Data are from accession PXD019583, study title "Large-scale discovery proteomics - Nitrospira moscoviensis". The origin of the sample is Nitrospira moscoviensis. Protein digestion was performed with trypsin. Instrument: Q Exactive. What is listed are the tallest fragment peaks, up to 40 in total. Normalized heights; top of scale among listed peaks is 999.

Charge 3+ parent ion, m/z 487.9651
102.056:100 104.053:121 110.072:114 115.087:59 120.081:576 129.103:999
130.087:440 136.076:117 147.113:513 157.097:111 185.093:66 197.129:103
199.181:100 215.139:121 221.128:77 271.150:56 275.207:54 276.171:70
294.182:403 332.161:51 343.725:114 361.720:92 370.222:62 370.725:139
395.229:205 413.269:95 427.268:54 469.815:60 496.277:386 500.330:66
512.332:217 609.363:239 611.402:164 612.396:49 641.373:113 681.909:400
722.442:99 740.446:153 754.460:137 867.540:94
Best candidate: VGGRLKEIITTFK (99%)
Molecular formula: C67H116N18O18
Share of listed intensity explained: 75%
Backbone bonds with an ion: 10 of 12
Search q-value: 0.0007
Residues the ladder does not order: G3-R4, L5-K6
Fragment assignments: 129.103 = a2, 120.081 = imm F, 147.113 = y1, 130.087 = y1-NH3, 294.182 = y2, 681.909 = y12(2+), 496.277 = y4, 609.363 = y5, 395.229 = y3, 611.402 = b6, 740.446 = b7, 370.725 = b7(2+), 215.139 = internal IT, 157.097 = b2, 197.129 = internal IT-H2O, 102.056 = imm E, 722.442 = y6, 276.171 = y2-H2O, 370.222 = b4, 271.150 = internal GGR, 427.268 = b8(2+)